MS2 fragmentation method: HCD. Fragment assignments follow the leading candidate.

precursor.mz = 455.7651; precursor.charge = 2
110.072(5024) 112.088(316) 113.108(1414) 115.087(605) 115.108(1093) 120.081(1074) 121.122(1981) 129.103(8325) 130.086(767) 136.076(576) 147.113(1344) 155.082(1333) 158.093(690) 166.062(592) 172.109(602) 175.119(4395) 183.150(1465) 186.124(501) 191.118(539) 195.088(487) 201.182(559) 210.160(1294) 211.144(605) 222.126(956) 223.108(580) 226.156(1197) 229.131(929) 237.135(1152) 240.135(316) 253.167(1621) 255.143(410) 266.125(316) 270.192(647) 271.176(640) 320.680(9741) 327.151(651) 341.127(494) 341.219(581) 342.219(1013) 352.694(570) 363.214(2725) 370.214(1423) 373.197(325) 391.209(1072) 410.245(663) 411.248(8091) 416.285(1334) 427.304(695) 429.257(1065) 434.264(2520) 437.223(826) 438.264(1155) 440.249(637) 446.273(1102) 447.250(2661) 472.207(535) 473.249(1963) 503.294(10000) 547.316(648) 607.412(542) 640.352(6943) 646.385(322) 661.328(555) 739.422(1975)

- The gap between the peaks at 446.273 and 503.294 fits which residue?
  Gap of 57.021 observed, consistent with residue mass 57.021 for glycine (G).

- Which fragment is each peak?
  - y1, 175.119
- y4, 446.273
- y5, 503.294
- y6, 640.352
- y6++, 320.680
- y7, 739.422
- y7++, 370.214
- b1, 172.109
- b2, 271.176
- y1-NH3, 158.093
- y2-NH3, 229.131
- b2-H2O, 253.167
- b3-NH3, 391.209
- prec-NH3++, 447.250
- internal HG, 195.088
- internal VH, 237.135
- immonium H, 110.072
- immonium R-NH3, 112.088

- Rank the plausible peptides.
  [+43.0058]-KVHGSLAR
Posterior probability: 99%

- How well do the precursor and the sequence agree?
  +1.3 ppm, based on a calculated m/z of 455.7645.